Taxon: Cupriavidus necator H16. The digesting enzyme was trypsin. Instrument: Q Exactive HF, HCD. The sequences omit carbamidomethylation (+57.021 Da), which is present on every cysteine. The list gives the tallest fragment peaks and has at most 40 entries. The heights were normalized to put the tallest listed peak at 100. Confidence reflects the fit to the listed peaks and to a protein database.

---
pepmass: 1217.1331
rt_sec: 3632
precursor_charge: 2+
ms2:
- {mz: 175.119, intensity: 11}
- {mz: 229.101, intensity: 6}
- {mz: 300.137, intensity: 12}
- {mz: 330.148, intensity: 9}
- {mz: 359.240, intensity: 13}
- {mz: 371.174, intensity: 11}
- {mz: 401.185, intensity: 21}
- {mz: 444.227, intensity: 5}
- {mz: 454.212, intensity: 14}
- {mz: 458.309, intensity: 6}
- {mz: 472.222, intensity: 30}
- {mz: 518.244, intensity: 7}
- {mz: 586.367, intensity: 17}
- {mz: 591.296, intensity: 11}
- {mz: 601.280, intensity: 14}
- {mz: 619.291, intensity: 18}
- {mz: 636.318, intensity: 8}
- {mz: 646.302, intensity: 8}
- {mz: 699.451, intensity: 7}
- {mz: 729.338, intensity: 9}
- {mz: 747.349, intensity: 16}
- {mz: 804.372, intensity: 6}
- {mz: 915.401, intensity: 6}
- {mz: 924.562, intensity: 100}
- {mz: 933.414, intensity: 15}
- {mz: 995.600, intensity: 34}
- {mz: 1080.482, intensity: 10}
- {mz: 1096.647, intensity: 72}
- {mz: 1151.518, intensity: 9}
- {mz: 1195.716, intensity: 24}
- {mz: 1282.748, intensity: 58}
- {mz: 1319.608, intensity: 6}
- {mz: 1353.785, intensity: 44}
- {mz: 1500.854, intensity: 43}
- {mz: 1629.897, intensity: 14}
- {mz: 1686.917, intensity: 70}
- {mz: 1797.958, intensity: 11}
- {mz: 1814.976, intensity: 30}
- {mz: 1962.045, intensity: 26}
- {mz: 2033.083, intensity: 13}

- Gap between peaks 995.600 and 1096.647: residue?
  The two peaks differ by 101.047; this matches threonine (T), residue mass 101.048.

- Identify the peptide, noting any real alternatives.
  * TPMAAFQGEFASVTAPQLGAVAIR (0.99)

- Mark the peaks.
  * 175.119 = y1
* 229.101 = internal PM
* 300.137 = internal PMA
* 330.148 = b3
* 359.240 = y3
* 371.174 = internal PMAA
* 401.185 = b4
* 444.227 = a5
* 454.212 = b5-H2O
* 458.309 = y4
* 472.222 = b5
* 518.244 = internal PMAAF
* 586.367 = y6
* 591.296 = a6
* 601.280 = b6-H2O
* 619.291 = b6
* 646.302 = internal PMAAFQ
* 699.451 = y7
* 729.338 = b7-H2O
* 747.349 = b7
* 804.372 = b8
* 915.401 = b9-H2O
* 924.562 = y9
* 933.414 = b9
* 995.600 = y10
* 1080.482 = b10
* 1096.647 = y11
* 1151.518 = b11
* 1195.716 = y12
* 1282.748 = y13
* 1319.608 = b13-H2O
* 1353.785 = y14
* 1500.854 = y15
* 1629.897 = y16
* 1686.917 = y17
* 1797.958 = y18-NH3
* 1814.976 = y18
* 1962.045 = y19
* 2033.083 = y20

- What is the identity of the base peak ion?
  What appears at m/z 924.562 is y9, namely the last 9 residues (PQLGAVAIR), charge 1+.

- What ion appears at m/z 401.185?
  Peak at m/z 401.185, assigned b4: the first 4 residues (TPMA), charge 1+.